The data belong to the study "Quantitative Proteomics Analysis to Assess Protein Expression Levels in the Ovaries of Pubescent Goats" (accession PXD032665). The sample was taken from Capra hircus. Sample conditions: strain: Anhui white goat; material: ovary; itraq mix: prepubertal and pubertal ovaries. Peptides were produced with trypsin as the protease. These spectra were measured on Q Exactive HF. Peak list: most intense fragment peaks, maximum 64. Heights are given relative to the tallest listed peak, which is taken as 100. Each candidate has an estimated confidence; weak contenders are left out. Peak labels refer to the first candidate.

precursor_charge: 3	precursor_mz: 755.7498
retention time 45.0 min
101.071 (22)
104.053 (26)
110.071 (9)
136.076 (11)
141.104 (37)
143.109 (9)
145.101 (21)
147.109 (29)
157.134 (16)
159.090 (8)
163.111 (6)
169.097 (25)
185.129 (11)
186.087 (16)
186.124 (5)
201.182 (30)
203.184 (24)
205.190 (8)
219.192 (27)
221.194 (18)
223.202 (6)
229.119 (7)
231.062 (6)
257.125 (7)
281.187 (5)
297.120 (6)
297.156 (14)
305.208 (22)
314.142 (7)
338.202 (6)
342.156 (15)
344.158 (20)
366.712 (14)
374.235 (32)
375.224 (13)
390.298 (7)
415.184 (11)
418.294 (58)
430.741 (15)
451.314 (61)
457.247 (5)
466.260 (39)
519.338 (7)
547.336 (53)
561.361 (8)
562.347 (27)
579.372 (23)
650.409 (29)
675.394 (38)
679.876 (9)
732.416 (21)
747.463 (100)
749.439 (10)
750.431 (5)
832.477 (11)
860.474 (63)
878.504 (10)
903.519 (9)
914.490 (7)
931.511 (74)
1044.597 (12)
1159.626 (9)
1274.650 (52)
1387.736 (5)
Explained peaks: 101.071 [immonium Q] | 104.053 [immonium M] | 157.134 [internal-AI-CO] | 169.097 [internal-PA] | 185.129 [internal-AI] | 186.087 [internal-QG] | 229.119 [internal-ID] | 231.062 [internal-DD] | 257.125 [internal-GQA] | 297.156 [internal-PAQ] | 314.142 [internal-QGQ] | 374.235 [y4^2] | 390.298 [a1] | 418.294 [b1] | 451.314 [y1] | 519.338 [a2] | 547.336 [b2] | 561.361 [y2-H2O] | 562.347 [y2-NH3] | 579.372 [y2] | 650.409 [y3] | 675.394 [b3] | 732.416 [b4] | 747.463 [y4] | 832.477 [a5] | 860.474 [b5] | 878.504 [y5] | 903.519 [a6] | 914.490 [b6-NH3] | 931.511 [b6] | 1044.597 [b7] | 1159.626 [b8] | 1274.650 [b9] | 1387.736 [b10]
Shortlist: {"[iTRAQ8plex]-LEQGQAIDDLMPAQK[iTRAQ8plex]": "very high, 99%"}
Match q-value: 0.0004 | Protein match: Creatine kinase B-type (CKB, A0A452F2L8) | Protein positions: 367-381 | Protein's organism: Capra hircus | Neutral mass: 2264.228 Da